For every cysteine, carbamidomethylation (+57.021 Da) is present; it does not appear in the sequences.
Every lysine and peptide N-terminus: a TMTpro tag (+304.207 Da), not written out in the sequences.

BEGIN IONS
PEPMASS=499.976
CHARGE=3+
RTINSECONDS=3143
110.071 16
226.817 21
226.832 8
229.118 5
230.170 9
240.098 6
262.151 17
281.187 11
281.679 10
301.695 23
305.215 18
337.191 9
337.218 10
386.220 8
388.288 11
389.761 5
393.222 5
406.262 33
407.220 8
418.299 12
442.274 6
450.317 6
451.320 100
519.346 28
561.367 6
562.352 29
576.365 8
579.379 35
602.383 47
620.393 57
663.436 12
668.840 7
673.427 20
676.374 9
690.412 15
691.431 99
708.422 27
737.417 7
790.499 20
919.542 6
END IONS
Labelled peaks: 451.320 [y1] | 579.379 [y2] | 708.422 [y3] | 406.262 [b1] | 519.346 [b2] | 620.393 [b3] | 691.431 [b4] | 790.499 [b5] | 919.542 [b6] | 561.367 [y2-H2O] | 562.352 [y2-NH3] | 281.679 [y2-NH3²⁺] | 690.412 [y3-H2O] | 602.383 [b3-H2O] | 673.427 [b4-H2O] | 663.436 [a4] | 229.118 [internal VE] | 305.215 [tag ion]
Likeliest peptide: TITAVEQK 99%
Modified residues: only the fixed ones
Molecular formula: C54[13C]14H118N12[15N]4O20
Calculated monoisotopic mass: 1496.9059 Da
Share of listed intensity explained: 72%
Bonds covered: 7 of 7
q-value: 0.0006
Species: Bdellovibrio bacteriovorus
Residues the ladder does not order: none

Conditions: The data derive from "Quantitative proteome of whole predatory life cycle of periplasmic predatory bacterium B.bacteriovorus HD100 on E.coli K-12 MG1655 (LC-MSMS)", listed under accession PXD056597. Taxon: Bdellovibrio bacteriovorus HD100. Experimental condition: strain: HD100 and K-12 MG1655; material: cell pellet; genotype: wild type; medium: Ca/HEPES buffer. The peptides come from proteins digested with trypsin. MS/MS acquired on Orbitrap Fusion Lumos.